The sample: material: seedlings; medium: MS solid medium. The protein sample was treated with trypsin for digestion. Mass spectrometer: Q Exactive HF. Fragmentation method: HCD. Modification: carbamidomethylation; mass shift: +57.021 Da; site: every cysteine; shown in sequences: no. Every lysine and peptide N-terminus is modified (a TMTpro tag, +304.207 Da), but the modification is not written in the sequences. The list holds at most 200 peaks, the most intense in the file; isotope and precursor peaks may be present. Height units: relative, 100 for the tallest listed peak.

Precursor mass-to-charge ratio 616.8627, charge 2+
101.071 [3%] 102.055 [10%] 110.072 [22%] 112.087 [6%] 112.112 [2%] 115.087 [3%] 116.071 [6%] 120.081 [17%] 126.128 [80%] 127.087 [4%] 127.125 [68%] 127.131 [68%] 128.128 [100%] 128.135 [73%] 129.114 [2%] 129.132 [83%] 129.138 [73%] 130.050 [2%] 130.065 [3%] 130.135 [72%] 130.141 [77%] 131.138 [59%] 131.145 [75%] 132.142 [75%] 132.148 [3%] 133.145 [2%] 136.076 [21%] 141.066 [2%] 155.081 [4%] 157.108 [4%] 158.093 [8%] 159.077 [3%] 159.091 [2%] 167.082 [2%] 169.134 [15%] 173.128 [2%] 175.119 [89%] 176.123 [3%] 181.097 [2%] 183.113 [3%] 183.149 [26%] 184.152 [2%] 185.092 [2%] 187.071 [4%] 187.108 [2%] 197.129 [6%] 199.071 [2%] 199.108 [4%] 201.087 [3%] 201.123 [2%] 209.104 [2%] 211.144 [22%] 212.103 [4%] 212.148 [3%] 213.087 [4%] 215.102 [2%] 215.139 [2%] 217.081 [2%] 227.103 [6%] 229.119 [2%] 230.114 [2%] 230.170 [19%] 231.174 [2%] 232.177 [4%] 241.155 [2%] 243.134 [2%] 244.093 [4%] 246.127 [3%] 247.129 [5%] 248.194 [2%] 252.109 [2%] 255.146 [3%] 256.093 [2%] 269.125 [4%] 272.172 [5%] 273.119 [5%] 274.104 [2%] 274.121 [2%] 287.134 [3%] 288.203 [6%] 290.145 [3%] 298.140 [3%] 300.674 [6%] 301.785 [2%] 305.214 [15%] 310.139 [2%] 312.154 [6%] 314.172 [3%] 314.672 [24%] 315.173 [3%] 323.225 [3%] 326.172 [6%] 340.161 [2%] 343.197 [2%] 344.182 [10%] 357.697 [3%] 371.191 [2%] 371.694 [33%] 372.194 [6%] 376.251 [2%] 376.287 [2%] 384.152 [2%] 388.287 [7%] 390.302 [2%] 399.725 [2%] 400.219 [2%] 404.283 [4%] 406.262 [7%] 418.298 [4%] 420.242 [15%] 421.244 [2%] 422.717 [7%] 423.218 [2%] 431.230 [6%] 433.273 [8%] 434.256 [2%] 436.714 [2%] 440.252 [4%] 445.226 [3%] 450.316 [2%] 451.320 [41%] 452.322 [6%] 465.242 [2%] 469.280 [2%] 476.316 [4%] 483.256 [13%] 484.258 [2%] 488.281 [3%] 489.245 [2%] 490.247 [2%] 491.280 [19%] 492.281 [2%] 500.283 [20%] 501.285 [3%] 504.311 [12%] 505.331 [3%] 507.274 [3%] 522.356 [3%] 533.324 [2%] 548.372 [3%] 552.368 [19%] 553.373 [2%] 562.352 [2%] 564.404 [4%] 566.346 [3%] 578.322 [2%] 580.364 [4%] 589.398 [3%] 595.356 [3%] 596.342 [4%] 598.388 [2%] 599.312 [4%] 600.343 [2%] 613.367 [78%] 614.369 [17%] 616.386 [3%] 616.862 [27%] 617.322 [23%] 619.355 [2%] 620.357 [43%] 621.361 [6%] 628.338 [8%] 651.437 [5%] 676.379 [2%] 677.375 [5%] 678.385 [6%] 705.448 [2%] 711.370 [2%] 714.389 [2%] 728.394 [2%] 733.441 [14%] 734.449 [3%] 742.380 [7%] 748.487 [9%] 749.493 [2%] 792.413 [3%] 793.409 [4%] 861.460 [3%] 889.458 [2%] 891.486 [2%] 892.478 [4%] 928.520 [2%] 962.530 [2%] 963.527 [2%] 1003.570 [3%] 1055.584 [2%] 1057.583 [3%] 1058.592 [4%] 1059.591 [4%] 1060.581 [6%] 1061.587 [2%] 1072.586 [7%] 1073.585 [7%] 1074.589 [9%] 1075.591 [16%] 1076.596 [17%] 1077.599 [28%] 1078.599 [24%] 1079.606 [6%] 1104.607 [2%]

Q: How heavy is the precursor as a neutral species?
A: Computed: 1231.711 Da. Method: (m/z − 1.00728) × 2.

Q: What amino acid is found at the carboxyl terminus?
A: Arginine [R].

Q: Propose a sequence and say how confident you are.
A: TVDIPLDR, 95%

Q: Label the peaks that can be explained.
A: 112.087 is imm R-NH3, 126.128 is reporter, 127.125 is reporter, 127.131 is reporter, 128.128 is reporter, 128.135 is reporter, 129.114 is imm R, 129.132 is reporter, 129.138 is reporter, 130.135 is reporter, 130.141 is reporter, 131.138 is reporter, 131.145 is reporter, 132.142 is reporter, 132.148 is reporter, 133.145 is reporter, 157.108 is y1-H2O, 158.093 is y1-NH3, 175.119 is y1, 176.123 is y1 13C, 273.119 is y2-NH3, 274.121 is y2-NH3 13C, 290.145 is y2, 305.214 is whole tag, 326.172 is int DIP, 406.262 is b1, 483.256 is y4-NH3, 484.258 is y4-NH3 13C, 500.283 is y4, 501.285 is y4 13C, 505.331 is b2, 595.356 is y5-H2O, 596.342 is y5-NH3, 613.367 is y5, 614.369 is y5 13C, 616.862 is parent++, 620.357 is b3, 621.361 is b3 13C, 705.448 is a4, 711.370 is y6-NH3, 728.394 is y6, 733.441 is b4, 734.449 is b4 13C